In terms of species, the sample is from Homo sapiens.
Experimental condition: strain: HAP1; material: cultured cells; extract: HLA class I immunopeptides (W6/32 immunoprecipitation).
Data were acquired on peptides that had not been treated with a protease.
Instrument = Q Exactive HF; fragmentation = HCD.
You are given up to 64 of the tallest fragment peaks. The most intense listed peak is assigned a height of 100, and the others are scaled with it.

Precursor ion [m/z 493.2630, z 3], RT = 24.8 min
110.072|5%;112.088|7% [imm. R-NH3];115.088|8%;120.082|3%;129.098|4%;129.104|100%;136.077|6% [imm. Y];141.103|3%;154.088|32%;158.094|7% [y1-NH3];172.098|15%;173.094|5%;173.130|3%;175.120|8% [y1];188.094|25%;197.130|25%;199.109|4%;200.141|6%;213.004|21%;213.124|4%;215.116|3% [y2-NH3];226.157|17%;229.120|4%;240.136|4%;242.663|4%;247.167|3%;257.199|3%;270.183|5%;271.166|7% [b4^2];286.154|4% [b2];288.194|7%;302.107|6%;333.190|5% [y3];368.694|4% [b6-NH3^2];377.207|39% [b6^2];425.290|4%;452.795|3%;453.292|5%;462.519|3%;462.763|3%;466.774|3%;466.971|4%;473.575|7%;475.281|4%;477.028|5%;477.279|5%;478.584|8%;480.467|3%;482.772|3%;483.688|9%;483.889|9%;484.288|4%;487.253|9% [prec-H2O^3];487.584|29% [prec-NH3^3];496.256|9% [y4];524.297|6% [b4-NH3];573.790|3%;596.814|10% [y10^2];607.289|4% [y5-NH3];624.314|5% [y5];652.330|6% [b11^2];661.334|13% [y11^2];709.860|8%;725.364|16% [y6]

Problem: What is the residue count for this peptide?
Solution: Residues: 12.

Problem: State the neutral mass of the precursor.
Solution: 1476.767 Da = 3 × (m/z − 1.00728).

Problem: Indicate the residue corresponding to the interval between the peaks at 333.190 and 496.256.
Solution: It works out to 163.066, which fits tyrosine (Y) (residue mass 163.063).

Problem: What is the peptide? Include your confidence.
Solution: REVRPDTQYTGR
How sure: 0.99

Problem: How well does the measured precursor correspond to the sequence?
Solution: Against the calculated m/z of 493.2551, the error is +16.1 ppm.

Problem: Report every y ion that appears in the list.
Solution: y1, y3, y4, y5, y6, y10 and y11.

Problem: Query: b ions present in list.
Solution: b2, b4, b6 and b11.

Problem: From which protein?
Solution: 18S rRNA (guanine-N(7))-methyltransferase (BUD23, O43709), residues 264 to 275.